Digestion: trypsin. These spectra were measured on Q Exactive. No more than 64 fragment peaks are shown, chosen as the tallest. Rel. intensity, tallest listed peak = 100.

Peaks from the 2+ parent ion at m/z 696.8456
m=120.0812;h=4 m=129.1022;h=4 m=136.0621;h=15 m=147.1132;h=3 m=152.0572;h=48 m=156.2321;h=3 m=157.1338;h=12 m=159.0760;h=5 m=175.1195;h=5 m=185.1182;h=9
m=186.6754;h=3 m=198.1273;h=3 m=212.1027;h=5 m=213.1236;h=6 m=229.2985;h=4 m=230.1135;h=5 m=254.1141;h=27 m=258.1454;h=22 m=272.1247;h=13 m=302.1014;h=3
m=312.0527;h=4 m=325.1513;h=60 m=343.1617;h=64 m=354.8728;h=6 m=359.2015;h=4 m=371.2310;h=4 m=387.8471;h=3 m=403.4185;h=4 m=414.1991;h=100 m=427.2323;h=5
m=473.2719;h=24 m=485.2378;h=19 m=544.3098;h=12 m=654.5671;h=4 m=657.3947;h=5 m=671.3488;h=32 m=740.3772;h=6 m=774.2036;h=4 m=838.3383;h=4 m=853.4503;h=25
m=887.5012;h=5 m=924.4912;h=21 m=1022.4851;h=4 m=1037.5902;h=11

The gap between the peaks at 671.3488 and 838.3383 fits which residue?
A gap of 166.9895 fits serine (S) with phosphorylation, residue mass 166.9984.

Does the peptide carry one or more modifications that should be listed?
Modified: yes (phosphorylation on S7).

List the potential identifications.
SAVLALS[Phospho]PSQSPR
Confidence: 99%

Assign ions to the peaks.
159.0760 b2
175.1195 y1
258.1454 b3
359.2015 y3
371.2310 b4
427.2323 y8-H3PO4++
671.3488 y6
740.3772 y7-H3PO4
838.3383 y7
853.4503 y8-H3PO4
924.4912 y9-H3PO4
1022.4851 y9
1037.5902 y10-H3PO4

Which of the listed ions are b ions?
b2, b3 and b4.